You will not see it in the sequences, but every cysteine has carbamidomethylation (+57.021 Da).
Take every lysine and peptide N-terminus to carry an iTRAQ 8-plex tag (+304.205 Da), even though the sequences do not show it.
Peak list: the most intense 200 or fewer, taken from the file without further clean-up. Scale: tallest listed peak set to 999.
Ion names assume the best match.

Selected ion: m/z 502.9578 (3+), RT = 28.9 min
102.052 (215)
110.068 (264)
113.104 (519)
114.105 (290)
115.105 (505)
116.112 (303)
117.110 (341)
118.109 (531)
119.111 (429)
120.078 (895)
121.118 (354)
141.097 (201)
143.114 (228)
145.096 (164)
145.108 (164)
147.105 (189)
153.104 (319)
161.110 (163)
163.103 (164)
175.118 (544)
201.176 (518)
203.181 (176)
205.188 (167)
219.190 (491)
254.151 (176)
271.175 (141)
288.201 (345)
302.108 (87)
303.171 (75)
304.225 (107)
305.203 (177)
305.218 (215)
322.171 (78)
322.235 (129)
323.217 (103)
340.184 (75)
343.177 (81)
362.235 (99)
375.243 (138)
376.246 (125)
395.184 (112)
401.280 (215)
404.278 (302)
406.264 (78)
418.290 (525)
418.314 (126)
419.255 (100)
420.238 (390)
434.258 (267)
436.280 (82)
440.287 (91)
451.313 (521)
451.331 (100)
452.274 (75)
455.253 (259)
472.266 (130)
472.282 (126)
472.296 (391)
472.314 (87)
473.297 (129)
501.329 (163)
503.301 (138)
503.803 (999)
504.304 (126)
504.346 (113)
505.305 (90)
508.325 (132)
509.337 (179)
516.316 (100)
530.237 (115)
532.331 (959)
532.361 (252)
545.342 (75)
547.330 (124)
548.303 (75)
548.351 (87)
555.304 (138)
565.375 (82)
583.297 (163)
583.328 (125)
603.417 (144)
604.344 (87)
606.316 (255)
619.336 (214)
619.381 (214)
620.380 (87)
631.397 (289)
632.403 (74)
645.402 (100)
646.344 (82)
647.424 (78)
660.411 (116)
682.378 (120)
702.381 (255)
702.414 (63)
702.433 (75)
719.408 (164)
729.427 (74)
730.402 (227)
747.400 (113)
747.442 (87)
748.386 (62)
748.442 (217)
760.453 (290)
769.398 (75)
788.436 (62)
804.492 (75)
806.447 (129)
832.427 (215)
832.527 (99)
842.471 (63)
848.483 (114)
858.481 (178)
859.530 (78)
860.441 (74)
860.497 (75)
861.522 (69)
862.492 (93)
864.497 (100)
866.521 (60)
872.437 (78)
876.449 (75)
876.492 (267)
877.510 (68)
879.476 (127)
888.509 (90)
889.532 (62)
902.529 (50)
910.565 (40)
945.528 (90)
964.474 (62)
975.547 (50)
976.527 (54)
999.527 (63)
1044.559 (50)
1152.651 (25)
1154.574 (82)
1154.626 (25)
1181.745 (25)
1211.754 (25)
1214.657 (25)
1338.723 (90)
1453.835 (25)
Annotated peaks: {"175.12": "y1", "288.20": "y2", "472.28": "y4", "747.40": "y6", "876.45": "y7", "418.29": "b1", "532.33": "b2", "631.40": "b3", "760.45": "b4", "888.51": "b5", "271.18": "y2-NH3", "455.25": "y4-NH3", "730.40": "y6-NH3", "603.42": "a3", "113.10": "tag reporter", "114.11": "tag reporter", "115.11": "tag reporter", "116.11": "tag reporter", "117.11": "tag reporter", "118.11": "tag reporter", "119.11": "tag reporter", "121.12": "tag reporter", "632.40": "b3 13C"}
Peptide candidates:
1. INVEQFPSLR (very strong)
Chemical formula: C61[13C]7H111N18[15N]O19
Monoisotopic mass: 1505.8509 Da
Precursor error: +0.5 ppm
Explained intensity: 30%
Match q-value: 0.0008
Source protein: Uncharacterized protein (Ahy_B05g076171, A0A444Z2S1)
Residues: 74-83
Protein's organism: Arachis hypogaea
Observed mass: 1505.852 Da
Residues whose order the peaks leave open: P7-S8

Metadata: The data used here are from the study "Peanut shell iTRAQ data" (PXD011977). Origin (species): Arachis hypogaea. The sample: run type: fraction series; material: shell; extract: high-pH reversed-phase peptide fraction; itraq channels: mixed treatment conditions. Digestion protease: trypsin. The data come from TripleTOF 5600.